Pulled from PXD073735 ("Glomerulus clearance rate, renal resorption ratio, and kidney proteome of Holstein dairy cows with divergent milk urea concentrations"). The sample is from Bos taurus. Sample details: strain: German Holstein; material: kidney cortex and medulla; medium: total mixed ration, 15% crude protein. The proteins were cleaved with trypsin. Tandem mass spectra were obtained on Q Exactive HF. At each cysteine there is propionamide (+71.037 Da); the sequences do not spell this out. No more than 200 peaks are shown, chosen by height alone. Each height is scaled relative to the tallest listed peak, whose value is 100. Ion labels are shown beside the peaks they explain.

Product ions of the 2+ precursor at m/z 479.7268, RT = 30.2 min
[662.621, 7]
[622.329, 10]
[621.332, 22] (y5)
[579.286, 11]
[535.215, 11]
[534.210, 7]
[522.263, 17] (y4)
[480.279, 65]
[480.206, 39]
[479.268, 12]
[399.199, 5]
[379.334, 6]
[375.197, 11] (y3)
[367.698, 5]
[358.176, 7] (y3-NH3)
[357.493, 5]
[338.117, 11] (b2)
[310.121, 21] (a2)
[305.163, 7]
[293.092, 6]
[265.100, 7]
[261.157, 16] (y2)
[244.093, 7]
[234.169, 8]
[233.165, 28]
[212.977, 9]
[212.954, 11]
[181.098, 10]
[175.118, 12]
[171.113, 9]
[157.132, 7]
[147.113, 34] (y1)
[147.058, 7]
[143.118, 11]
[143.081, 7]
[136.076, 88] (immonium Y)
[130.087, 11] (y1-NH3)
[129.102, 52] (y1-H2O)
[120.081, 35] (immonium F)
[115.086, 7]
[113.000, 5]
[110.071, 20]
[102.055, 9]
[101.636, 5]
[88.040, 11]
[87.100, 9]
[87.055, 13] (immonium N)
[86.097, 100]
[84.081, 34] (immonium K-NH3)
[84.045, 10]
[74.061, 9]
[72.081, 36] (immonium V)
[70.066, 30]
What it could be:
#1 YCVFNNK: 99%
Modified residues: only the fixed ones
Chemical formula: C43H63N11O12S
Monoisotopic mass: 957.4378 Da
Error: +1.3 ppm
Intensity explained: 43%
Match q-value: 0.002
Precursor neutral mass: 957.439 Da